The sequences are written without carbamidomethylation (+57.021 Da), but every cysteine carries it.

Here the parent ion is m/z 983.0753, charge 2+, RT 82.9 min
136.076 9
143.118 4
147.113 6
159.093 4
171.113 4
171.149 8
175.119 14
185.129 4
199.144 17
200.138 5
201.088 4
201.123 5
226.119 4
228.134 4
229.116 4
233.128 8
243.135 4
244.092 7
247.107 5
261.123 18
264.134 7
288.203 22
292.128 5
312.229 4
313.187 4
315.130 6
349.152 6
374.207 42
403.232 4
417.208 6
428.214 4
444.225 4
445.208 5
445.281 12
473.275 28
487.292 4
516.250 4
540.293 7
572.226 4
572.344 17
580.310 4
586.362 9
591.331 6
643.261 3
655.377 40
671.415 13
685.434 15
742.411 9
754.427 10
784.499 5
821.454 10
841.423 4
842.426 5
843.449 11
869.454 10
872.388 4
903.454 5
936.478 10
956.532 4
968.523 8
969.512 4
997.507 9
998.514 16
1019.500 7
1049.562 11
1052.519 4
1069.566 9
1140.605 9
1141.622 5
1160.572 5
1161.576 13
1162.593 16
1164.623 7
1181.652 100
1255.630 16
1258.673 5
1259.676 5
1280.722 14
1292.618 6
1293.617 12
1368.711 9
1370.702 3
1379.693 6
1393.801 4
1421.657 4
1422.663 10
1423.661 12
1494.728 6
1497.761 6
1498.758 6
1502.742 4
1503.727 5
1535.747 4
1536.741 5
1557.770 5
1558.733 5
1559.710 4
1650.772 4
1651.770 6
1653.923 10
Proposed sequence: VVLPYLVPQLTSPPVNTK
Conf.: 99%
Formula: C93H153N21O25
Monoisotopic mass: 1964.1346 Da
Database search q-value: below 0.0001
Source protein: DAD domain-containing protein (A0A7M7M662)
Labelled peaks:
- immonium Y, 136.076
- y1, 147.113
- a2, 171.149
- b2, 199.144
- b3, 312.229
- internal LPY, 374.207
- internal VLPY, 473.275
- internal LPYL, 487.292
- b5, 572.344
- y11^2+, 591.331
- y6, 655.377
- b6, 685.434
- y7, 742.411
- b7, 784.499
- y11-17, 1164.623
- y11, 1181.652
- y12, 1280.722
- y13, 1393.801
- y15, 1653.923

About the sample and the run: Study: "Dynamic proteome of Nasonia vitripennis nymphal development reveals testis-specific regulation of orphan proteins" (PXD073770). The sample analysed here came from Nasonia vitripennis. Protease for the digest: trypsin. The measurements were made on Q Exactive HF.